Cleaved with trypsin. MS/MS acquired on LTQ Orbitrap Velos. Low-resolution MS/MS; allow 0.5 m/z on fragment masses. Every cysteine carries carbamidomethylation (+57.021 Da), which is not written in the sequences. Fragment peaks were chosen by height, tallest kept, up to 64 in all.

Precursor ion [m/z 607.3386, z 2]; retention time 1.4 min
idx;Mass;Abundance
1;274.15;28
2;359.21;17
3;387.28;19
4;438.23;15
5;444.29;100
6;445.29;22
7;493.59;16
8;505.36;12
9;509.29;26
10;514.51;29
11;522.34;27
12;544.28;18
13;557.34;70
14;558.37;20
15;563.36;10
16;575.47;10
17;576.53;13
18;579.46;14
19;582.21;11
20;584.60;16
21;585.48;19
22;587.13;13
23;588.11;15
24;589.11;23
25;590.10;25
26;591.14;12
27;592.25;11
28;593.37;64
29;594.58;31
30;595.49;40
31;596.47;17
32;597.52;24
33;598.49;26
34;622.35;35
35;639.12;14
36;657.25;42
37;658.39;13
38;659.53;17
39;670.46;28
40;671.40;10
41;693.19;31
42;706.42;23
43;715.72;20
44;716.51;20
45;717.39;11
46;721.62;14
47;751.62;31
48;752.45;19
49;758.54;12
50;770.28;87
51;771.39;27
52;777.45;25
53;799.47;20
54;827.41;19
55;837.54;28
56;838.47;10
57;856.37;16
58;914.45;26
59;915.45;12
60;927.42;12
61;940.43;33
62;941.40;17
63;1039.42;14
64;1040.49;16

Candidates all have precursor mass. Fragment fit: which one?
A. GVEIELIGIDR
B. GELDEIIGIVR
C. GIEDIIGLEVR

Result: B, GELDEIIGIVR.

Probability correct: 0.99
Fragment matches: y2 = 274.15, y3 = 387.28, y4 = 444.29, y4 iso1 = 445.29, y9 2+ = 514.51, b5 = 544.28, y5 = 557.34, y5 iso1 = 558.37, precursor-H2O 2+ = 598.49, b6 = 657.25, b6 iso1 = 658.39, y6 = 670.46, y6 iso1 = 671.40, b7 = 770.28, b7 iso1 = 771.39, y7 = 799.47, b8 = 827.41, y8 = 914.45, y8 iso1 = 915.45, b9 = 940.43, b9 iso1 = 941.40